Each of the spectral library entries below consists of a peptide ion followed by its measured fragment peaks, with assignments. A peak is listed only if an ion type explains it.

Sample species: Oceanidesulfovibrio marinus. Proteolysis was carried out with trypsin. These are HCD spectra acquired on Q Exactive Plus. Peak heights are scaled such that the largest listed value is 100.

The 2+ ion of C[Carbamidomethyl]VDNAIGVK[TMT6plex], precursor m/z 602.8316
645.449  32% "y4"; 560.212  15% "b5"; 532.365  67% "y3"; 376.275  90% "y1"
260.106  14% "b2"; 232.111  38% "a2"; 230.170  100% "whole tag"; 133.043  59% "a1"
Posterior probability: 98%